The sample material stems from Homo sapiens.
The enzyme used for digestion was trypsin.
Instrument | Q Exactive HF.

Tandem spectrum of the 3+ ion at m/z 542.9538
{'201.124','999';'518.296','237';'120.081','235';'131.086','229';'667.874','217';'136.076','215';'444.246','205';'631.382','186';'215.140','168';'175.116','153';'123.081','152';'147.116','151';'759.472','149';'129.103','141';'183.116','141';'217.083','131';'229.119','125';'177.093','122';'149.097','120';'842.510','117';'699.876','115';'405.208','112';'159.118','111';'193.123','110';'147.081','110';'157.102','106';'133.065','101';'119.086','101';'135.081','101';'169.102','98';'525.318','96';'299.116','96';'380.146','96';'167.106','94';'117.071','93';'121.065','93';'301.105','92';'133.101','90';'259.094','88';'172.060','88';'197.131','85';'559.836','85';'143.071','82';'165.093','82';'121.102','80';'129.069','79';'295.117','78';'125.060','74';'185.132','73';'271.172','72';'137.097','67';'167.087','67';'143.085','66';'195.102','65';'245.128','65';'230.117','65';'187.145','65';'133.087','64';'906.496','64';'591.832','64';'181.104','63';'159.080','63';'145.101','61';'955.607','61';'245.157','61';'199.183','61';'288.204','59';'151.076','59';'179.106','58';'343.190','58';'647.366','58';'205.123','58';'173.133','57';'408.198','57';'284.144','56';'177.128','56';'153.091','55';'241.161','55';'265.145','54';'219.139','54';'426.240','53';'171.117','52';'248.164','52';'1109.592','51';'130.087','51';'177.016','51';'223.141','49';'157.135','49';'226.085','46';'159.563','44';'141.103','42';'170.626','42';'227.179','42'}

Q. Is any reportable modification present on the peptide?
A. Yes, report oxidation on M7.

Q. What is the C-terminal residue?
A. R, arginine.

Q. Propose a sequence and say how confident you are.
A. DLTDYLM[Oxidation]KILTER, 99%

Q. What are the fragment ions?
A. 136.08 Imm-Y | 175.12 y1 | 201.12 a2 | 229.12 b2 | 380.15 internal TDY | 405.21 y3 | 518.30 y4 | 559.84 y9-CH4SO++ | 591.83 y9++ | 631.38 y5 | 667.87 y11-CH4SO++ | 699.88 y11++ | 759.47 y6 | 842.51 y7-CH4SO | 906.50 y7

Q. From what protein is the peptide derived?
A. Actin, cytoplasmic 2 (ACTG1, P63261), residues 184 to 196 (shared; other genes: 6).

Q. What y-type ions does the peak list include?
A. y1, y3, y4, y5, y6, y7, y9 and y11.